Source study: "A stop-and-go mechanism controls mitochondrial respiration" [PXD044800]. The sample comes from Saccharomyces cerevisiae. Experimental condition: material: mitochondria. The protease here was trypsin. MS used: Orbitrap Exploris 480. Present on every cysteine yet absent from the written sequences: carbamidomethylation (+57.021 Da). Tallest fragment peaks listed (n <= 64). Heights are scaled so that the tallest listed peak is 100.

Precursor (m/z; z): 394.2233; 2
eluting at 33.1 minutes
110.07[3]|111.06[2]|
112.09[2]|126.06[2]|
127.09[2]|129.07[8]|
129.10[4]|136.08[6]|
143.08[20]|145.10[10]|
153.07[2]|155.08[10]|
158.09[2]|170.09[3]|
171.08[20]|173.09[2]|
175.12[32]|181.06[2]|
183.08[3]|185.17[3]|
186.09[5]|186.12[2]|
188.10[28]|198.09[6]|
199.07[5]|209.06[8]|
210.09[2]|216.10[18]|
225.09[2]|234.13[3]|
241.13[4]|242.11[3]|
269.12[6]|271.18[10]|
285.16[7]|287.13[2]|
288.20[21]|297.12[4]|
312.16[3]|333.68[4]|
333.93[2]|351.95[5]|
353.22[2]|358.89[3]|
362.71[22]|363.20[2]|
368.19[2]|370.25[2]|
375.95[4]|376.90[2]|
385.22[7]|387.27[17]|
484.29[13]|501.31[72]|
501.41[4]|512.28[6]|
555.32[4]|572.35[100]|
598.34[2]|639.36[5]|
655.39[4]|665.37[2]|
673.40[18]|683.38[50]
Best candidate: NTANVLR 0.50 or NTANVIR 0.50
The I/L forms fit the peaks equally well.
Matched peaks, assuming the first:
  112.09 immonium R-NH3
  145.10 internal TA-CO
  155.08 internal TA-H2O
  158.09 y1-NH3
  173.09 internal TA
  175.12 y1
  186.09 internal AN
  188.10 a2
  198.09 b2-H2O
  199.07 b2-NH3
  216.10 b2
  269.12 b3-H2O
  271.18 y2-NH3
  285.16 internal ANV
  287.13 b3
  288.20 y2
  370.25 y3-NH3
  385.22 parent-H2O^2+
  387.27 y3
  484.29 y4-NH3
  501.31 y4
  555.32 y5-NH3
  572.35 y5
  655.39 y6-H2O
  673.40 y6